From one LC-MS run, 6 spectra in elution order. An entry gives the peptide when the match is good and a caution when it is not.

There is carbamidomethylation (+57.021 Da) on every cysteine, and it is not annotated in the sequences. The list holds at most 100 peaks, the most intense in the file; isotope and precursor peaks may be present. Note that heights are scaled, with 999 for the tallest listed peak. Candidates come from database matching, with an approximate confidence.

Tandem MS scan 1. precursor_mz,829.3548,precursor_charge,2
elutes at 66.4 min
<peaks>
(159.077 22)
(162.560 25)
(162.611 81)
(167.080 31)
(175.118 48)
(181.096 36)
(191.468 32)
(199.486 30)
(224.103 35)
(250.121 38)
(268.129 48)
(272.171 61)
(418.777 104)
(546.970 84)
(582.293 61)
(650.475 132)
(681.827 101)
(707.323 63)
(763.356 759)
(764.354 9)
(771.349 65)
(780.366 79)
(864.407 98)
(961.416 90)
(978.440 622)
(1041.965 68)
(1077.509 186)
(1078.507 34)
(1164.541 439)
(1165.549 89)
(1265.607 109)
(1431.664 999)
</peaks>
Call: AGS[+79.9663]PTSVNTPCSFPR
Est. probability: 99%
Modified residues: phosphorylation on S3
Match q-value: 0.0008
Observed mass: 1656.695 Da
Order taken from the database: A1-S3, P10-F13
Identified fragments: {"1431.664": "y13-H3PO4", "763.356": "y6", "978.440": "y8", "1164.541": "y10", "1077.509": "y9", "1265.607": "y11", "681.827": "y12^2", "864.407": "y7", "961.416": "y8-NH3", "1165.549": "y10+i", "780.366": "precursor-H3PO4^2", "582.293": "b7-H3PO4", "272.171": "y2", "175.118": "y1", "1078.507": "y9+i", "764.354": "y6+i"}

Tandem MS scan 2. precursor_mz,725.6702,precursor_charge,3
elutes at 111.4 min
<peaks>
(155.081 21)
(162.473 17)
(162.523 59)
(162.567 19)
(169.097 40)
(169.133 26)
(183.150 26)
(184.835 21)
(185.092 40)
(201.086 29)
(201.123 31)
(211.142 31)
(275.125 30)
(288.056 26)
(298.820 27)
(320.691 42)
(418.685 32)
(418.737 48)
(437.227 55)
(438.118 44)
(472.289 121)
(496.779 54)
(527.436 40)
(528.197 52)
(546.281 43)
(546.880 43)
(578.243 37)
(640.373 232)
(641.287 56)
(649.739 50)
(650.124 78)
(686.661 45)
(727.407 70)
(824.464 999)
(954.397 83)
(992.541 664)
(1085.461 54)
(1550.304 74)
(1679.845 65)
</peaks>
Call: S[+79.9663]ASDNALDESLPAPSPAPSLR
Est. probability: 55%
Runners-up: SAS[+79.9663]DNALDESLPAPSPAPSLR (25%); SASDNALDES[+79.9663]LPAPSPAPSLR (5%)
The doubt is over which residue is modified.
Observed mass: 2173.989 Da
Identified fragments, taking the likeliest candidate: {"824.464": "y8", "992.541": "y10", "640.373": "y6", "472.289": "y4", "727.407": "y7", "641.287": "b7-H3PO4", "496.779": "y10^2", "1085.461": "b11-H3PO4", "528.197": "b6-H3PO4", "320.691": "y6^2", "185.092": "internal PS", "169.097": "internal PA", "201.123": "internal SL", "211.142": "internal LP", "183.150": "internal LP-CO"}

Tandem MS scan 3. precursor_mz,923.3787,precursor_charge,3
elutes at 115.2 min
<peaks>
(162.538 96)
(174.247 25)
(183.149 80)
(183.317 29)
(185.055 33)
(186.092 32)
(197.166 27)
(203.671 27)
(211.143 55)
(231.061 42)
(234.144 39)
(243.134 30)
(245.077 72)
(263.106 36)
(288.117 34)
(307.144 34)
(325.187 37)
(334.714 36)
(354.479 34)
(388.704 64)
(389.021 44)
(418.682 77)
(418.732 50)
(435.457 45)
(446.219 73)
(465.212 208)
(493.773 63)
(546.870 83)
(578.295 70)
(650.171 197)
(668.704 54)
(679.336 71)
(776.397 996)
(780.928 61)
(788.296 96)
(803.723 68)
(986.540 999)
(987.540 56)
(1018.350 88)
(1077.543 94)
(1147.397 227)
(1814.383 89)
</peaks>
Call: SRS[+79.9663]TEFDDEFDDEEPLPTIGTCK
Est. probability: 40%
Runners-up: SRST[+79.9663]EFDDEFDDEEPLPTIGTCK (25%); S[+79.9663]RSTEFDDEFDDEEPLPTIGTCK (25%)
The doubt is over which residue is modified.
Observed mass: 2767.114 Da
Identified fragments, taking the likeliest candidate: {"986.540": "y9", "776.397": "y7", "1147.397": "b9", "465.212": "y4", "788.296": "b6", "1018.350": "b8", "183.149": "internal PL-CO", "245.077": "internal DE", "679.336": "y6", "578.295": "y5", "388.704": "y7^2", "493.773": "y9^2", "987.540": "y9+i", "211.143": "internal PL", "231.061": "internal DD", "307.144": "y2"}

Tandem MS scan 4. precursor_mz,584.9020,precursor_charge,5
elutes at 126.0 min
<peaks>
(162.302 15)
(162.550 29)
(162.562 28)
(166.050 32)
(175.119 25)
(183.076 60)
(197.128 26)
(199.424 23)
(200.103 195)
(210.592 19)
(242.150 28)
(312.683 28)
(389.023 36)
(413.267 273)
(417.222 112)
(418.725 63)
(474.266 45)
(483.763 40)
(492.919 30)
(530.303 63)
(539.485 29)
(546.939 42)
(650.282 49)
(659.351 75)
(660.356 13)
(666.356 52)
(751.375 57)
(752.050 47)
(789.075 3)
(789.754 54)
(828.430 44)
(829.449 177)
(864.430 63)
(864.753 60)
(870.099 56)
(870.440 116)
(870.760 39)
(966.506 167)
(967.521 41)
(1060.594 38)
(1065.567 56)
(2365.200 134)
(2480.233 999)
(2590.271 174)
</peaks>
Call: AQLQDLNDRFAGFIEHVHGLELQNR
Est. probability: 99%
Modified residues: none
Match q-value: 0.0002
Observed mass: 2919.474 Da
Order taken from the database: A1-Q2, N7-I14, E15-H16, G19-L20, Q23-N24
Identified fragments: {"2480.233": "y21", "200.103": "b2", "829.449": "y7", "2590.271": "y22-H2O", "966.506": "y8", "2365.200": "y20", "870.440": "y22^3+i", "417.222": "y3", "659.351": "y5", "530.303": "y4", "183.076": "b2-NH3", "751.375": "y19^3", "870.099": "y22^3", "1065.567": "y9", "666.356": "y11^2", "483.763": "y8^2", "242.150": "internal QL", "175.119": "y1", "660.356": "y5+i", "789.075": "y20^3"}

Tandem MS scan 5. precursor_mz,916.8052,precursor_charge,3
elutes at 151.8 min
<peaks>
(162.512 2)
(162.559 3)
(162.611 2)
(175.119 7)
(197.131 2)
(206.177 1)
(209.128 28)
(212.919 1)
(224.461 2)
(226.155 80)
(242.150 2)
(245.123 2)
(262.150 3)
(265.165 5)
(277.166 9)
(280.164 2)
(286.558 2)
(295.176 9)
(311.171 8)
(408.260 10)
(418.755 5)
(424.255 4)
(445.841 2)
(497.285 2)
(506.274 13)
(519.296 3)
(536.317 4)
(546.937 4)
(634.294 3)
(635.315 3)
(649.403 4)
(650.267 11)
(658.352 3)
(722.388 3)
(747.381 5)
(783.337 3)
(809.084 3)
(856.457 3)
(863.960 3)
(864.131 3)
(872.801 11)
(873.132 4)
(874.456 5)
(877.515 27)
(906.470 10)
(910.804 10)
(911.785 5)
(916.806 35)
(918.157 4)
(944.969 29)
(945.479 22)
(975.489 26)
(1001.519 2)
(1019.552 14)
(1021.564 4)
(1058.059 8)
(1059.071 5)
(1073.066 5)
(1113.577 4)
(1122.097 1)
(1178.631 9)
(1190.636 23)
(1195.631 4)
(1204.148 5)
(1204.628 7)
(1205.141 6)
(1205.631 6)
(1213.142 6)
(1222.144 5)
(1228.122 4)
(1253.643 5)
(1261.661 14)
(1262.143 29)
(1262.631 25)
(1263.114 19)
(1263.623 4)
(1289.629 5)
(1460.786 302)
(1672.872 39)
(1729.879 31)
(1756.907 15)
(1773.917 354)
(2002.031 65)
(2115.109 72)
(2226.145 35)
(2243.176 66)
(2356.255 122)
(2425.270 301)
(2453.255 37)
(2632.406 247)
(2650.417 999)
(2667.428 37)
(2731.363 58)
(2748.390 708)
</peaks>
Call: KPS[+79.9663]LQLLDTPDGLRDLGTLELMSR
Est. probability: 99%
Modified residues: phosphorylation on S3
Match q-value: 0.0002
Observed mass: 2747.394 Da
Order taken from the database: K1-P2, S3-L4, P10-D11, G12-D15, G17-L19, L21-M22
Identified fragments: {"2748.390": "precursor", "1773.917": "y16", "1460.786": "y13", "2425.270": "y22-H3PO4", "226.155": "b2", "2115.109": "y19", "2002.031": "y18", "1672.872": "y15", "916.806": "precursor^3", "944.969": "y17^2", "1262.143": "y22^2", "209.128": "b2-NH3", "877.515": "b8-H3PO4", "975.489": "b8", "1190.636": "b11-H3PO4", "1756.907": "y16-NH3", "1261.661": "y23-H3PO4^2", "1019.552": "y9", "506.274": "y4", "408.260": "b4-H3PO4", "906.470": "y8", "910.804": "precursor-H2O^3", "295.176": "b3-H3PO4", "1058.059": "y19^2", "175.119": "y1", "1213.142": "y22-H3PO4^2", "1073.066": "b20-H3PO4^2", "747.381": "b6", "649.403": "b6-H3PO4", "536.317": "b5-H3PO4", "635.315": "y5", "722.388": "y13-NH3^2", "634.294": "b5", "262.150": "y2", "1001.519": "y18^2", "245.123": "y2-NH3", "242.150": "internal LQ", "1122.097": "y20^2"}

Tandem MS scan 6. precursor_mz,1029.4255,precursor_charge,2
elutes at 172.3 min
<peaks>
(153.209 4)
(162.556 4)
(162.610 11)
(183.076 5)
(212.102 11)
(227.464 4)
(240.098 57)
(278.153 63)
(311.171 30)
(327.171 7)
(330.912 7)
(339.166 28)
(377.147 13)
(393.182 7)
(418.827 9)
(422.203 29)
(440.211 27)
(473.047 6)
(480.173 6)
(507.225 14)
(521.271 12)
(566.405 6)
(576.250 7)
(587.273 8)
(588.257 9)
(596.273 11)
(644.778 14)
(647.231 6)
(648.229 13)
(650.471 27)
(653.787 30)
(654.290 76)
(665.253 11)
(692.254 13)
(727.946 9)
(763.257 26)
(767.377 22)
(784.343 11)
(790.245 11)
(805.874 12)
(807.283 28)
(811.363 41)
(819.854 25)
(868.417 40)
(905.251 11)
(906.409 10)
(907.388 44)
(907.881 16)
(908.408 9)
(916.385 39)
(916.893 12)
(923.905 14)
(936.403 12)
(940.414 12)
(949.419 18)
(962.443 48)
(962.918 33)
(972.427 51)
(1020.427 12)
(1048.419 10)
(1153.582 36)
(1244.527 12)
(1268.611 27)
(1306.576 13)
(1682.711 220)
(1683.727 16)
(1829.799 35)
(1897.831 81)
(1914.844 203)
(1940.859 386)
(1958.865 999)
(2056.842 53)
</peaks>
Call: AS[+79.9663]GVT[+79.9663]VDDSVVTIFNDMK
Est. probability: 90%
Modified residues: phosphorylation on S2 and phosphorylation on T5
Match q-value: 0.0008
Observed mass: 2056.836 Da
Order taken from the database: A1-D7, S9-V11, M17-K18
Identified fragments: {"1682.711": "b16-H3PO4", "654.290": "y5", "278.153": "y2", "868.417": "y7", "1153.582": "y10", "807.283": "b8-H3PO4", "1268.611": "y11", "767.377": "y6", "1683.727": "b16-H3PO4+i", "507.225": "y4", "1306.576": "b13-H3PO4", "692.254": "b7-H3PO4", "1020.427": "precursor-H2O^2", "790.245": "b7", "905.251": "b8", "393.182": "y3"}

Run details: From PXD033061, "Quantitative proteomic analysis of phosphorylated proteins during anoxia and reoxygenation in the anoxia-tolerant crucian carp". The sample derives from Carassius carassius. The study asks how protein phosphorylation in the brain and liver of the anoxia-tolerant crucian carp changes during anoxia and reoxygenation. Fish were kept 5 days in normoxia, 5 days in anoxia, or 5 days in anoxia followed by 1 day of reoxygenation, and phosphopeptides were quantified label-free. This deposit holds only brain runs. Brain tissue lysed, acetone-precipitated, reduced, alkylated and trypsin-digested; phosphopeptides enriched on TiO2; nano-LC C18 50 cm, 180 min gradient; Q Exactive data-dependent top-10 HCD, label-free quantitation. Enzyme used for proteolysis: trypsin. Instrument: Q Exactive.